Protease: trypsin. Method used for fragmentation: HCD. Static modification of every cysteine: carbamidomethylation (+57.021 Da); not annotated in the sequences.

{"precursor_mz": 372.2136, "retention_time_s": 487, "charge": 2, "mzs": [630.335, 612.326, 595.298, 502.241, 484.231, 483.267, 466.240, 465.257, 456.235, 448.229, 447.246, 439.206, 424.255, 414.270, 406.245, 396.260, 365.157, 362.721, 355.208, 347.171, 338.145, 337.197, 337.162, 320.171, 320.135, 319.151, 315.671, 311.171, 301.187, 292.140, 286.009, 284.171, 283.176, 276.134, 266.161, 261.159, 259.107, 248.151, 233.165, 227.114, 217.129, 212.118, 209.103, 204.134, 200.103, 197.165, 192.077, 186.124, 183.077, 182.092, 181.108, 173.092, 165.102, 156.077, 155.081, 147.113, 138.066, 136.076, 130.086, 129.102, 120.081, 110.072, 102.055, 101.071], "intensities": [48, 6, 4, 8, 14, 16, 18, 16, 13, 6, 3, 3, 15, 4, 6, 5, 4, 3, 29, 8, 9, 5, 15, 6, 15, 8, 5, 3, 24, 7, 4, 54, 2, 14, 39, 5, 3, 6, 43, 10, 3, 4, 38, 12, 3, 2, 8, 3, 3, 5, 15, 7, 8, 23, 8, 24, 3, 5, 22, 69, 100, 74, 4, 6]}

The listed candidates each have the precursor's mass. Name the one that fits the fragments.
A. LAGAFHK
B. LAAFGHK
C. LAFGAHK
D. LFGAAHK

Best fit: D
For the b and y ions, the match counts are 4 for A, 4 for B, 5 for C and 7 for D.

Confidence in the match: 0.95
What each peak is:
y1 +K 147.11
y2 +H 284.17
y3 +A 355.21
y5 +GA 483.27
y6 +F 630.34
y6^2 315.67
b2 +LF 261.16
y1-H2O 129.10
y1-NH3 130.09
y2-H2O 266.16
y3-H2O 337.20
y5-NH3 466.24
a2 233.17
int(AH-CO) 181.11
int(GAA) 200.10
int(AH) 209.10
int(FGA) 276.13
int(GAAH) 337.16
int(FGAA) 347.17
imm H 110.07
imm F 120.08